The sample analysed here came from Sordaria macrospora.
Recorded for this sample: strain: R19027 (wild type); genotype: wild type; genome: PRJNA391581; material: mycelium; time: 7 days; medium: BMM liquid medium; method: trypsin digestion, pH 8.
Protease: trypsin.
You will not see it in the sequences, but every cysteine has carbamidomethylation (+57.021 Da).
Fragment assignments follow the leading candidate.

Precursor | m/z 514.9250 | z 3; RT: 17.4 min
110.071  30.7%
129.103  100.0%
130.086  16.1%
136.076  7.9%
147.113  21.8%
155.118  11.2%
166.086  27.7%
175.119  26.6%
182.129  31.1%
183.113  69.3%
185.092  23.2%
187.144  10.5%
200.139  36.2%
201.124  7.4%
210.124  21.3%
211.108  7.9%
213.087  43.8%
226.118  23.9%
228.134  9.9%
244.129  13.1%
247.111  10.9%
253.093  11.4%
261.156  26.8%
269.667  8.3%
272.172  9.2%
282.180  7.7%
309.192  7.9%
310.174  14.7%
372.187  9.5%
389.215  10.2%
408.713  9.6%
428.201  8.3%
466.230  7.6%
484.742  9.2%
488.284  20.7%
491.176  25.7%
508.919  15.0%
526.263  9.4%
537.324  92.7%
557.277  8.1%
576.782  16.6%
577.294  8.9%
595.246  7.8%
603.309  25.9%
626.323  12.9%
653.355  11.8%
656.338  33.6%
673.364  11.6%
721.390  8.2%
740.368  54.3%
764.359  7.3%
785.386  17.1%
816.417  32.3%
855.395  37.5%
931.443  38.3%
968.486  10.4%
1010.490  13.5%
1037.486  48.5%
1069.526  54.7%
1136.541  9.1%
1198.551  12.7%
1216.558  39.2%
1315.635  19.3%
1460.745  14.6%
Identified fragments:
* 110.071 = imm. H
* 129.103 = y1-H2O
* 130.086 = y1-NH3
* 147.113 = y1
* 200.139 = a2
* 210.124 = b2-H2O
* 211.108 = b2-NH3
* 228.134 = b2
* 244.129 = y2-NH3
* 247.111 = VM[Oxidation] internal
* 253.093 = DH internal
* 261.156 = y2
* 309.192 = b3-H2O
* 310.174 = b3-NH3
* 372.187 = y3-NH3
* 389.215 = y3
* 428.201 = y7++
* 484.742 = y8++
* 488.284 = y4
* 508.919 = prec-H2O+++
* 526.263 = y9-H2O++
* 557.277 = b5-H2O
* 603.309 = y5
* 740.368 = y6
* 785.386 = b7-H2O
* 855.395 = y7
* 968.486 = y8
* 1069.526 = y9
* 1136.541 = b10-H2O
* 1198.551 = y10-H2O
* 1216.558 = y10
* 1315.635 = y11
Shortlist:
1. QVVM[Oxidation]TLDHDVQNK [almost certain, 99%]
Formula: C64H107N19O23S | Precursor mass error: +1.5 ppm | Matched intensity: 50% | Backbone bonds with an ion: 11 of 12 | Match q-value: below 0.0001 | Source protein: Homoaconitase, mitochondrial (SMACR_05116, A0A8S8ZMY5) | Protein positions: 132-144 | Organism: Sordaria macrospora | Observed mass: 1541.753 Da | Stretches of unproven order: Q1-V2